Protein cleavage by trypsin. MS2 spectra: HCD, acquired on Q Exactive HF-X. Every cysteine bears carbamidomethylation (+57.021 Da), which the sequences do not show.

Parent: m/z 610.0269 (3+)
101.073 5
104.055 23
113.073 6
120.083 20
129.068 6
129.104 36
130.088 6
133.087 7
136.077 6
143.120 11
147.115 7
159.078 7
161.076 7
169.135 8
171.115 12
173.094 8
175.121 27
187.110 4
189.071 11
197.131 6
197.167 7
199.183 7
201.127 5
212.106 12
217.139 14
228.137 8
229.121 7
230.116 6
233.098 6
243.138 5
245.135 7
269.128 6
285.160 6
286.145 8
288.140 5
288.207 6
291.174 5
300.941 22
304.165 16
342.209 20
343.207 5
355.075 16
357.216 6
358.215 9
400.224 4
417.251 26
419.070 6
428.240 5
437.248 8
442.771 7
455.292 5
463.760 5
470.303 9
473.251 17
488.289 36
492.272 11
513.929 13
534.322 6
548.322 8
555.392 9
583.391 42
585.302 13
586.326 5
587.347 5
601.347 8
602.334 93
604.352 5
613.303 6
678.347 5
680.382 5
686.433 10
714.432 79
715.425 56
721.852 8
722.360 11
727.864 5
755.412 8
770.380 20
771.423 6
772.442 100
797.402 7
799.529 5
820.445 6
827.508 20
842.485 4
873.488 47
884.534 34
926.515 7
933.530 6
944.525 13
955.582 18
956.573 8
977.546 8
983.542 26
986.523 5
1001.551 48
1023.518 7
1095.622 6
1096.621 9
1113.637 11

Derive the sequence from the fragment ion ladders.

Neutral mass 1827.059 Da (precursor m/z 610.0269, 3+).

With water plus a proton (19.018) as the starting point, the y ladder from the C-terminus reads:
y1 175.121: +156.103 = R
y2 304.165: +129.044 = E
y3 417.251: +113.086 = L/I
y4 488.289: +71.038 = A
y5 602.334: +114.045 = N
y6 715.425: +113.091 = L/I
y7 772.442: +57.017 = G
y8 873.488: +101.046 = T
y9 944.525: +71.037 = A
y10 1001.551: +57.026 = G
Delta (MH+ - last y): 826.52 = residues left unassigned

Reading from the N-terminal end, the b series starts at a proton (1.007):
b ion 357.216: +356.209 = residues left unassigned
b ion 470.303: +113.087 = L/I
b ion 583.391: +113.088 = L/I
b ion 714.432: +131.041 = M
b ion 827.508: +113.076 = L/I
b ion 884.534: +57.026 = G
b ion 955.582: +71.048 = A
b ion 1113.637: +158.055 = a gap (could be A + S, or G + T, in either order)

These steps get as far as {356.209}LLMLGATGLNALER, leaving the gaps open. I and L are not distinguished.

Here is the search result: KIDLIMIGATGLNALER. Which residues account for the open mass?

Gap 356.209 -> KID (356.206)
Peptide mass: 1827.029 Da (calculated).

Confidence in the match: very strong, 99%
Peaks accounted for:
101.073	GA-CO internal
104.055	M immonium
129.068	GA internal
143.120	IG-CO internal
159.078	TG internal
171.115	IG internal
173.094	AT internal
175.121	y1+
201.127	ID-CO internal
212.106	GAT-H2O internal
217.139	IM-CO internal
228.137	LN internal
229.121	ID internal
230.116	GAT internal
243.138	LE internal
245.135	IM internal
285.160	GLN internal
304.165	y2+
342.209	IDL internal
357.216	b3+
358.215	y6++
400.224	y3-NH3+
417.251	y3+
428.240	y8-H2O++
437.248	y8++
442.771	b8++
455.292	IDLI internal
463.760	y9-H2O++
470.303	b4+
473.251	DLIM internal
488.289	y4+
492.272	y10-H2O++
548.322	b11-H2O++
555.392	a5+
583.391	b5+
585.302	y5-NH3+
602.334	y5+
604.352	parent-NH3+++
686.433	a6+
714.432	b6+
715.425	y6+
755.412	y7-NH3+
772.442	y7+
827.508	b7+
873.488	y8+
884.534	b8+
926.515	y9-H2O+
944.525	y9+
955.582	b9+
983.542	y10-H2O+
1001.551	y10+
1096.621	b11-NH3+
1113.637	b11+